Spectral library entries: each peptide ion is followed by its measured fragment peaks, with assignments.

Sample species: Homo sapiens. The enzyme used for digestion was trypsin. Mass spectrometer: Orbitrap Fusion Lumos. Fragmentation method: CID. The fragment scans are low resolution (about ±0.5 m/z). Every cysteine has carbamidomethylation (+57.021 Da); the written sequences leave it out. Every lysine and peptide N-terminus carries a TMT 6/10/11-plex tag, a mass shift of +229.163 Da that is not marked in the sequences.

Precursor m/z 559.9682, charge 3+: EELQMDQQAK
244.12 6
247.12 5
279.28 5
288.27 4
314.59 3
343.41 8
352.27 6
365.23 6
372.13 5
375.13 12
376.28 65 y1
377.32 4 y1 isotope
378.98 12
390.21 5
401.11 7
409.86 5 y5 2+
414.51 10
416.34 3
430.72 7 b5 2+
447.32 83 y2
448.30 6 y2 isotope
452.50 4
461.38 6
466.68 10 y6-NH3 2+ or y6-H2O 2+
475.28 7 y6 2+
488.29 21 b2
496.71 4
503.12 6
515.44 11
516.41 4
519.20 6
520.15 3
539.35 5 y7 2+
542.33 6
543.22 4
543.94 5
548.27 33
551.05 3
554.03 5
571.19 5
575.34 25 y3
601.38 10 b3
607.44 12 b8-H2O 2+
616.40 80 b8 2+
628.33 6
629.41 4
642.76 7
643.40 5
644.98 5
648.27 3
651.92 100 b9 2+
686.39 4 y4-NH3
703.38 7 y4
729.35 43 b4
730.30 6 b4 isotope
756.49 4
757.48 5
818.41 3 y5
850.35 4
851.33 3
860.46 26 b5
861.43 4 b5 isotope
975.46 12 b6
1103.44 6 b7
Chance of being right: 99%

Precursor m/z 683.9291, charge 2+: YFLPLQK
230.13 13
329.21 3
365.24 7 a1
376.25 12 y1
393.20 18 b1
428.25 4
476.31 2
477.20 3
487.26 3 y2-NH3
504.33 8 y2
510.24 10
512.24 5 a2
527.32 5
536.87 2
539.52 3
540.30 36 b2
582.98 3
591.69 32
592.38 5
617.48 4 y3
619.68 2
625.39 9 a3
634.29 2
648.39 43
652.06 15
653.35 79 b3
654.43 3 b3 isotope
661.24 6
662.27 4
663.20 2
671.84 5
672.85 2
675.05 8 precursor-H2O 2+
698.72 2
699.65 2
713.49 2
714.46 100 y4
715.39 4 y4 isotope
728.41 2
729.36 3
730.50 2
750.41 2 b4
752.42 2
827.49 23 y5
828.83 3
840.57 8
863.44 8 b5
890.50 4
891.46 3
939.55 4
974.54 25 y6 or b6-NH3
975.32 3
978.61 2
991.60 8 b6
1009.56 2
1019.47 6
1038.57 6
1137.67 12
1182.50 5
1208.68 16
1209.69 15
1210.69 7
1211.72 10
1212.62 12
Chance of being right: 99%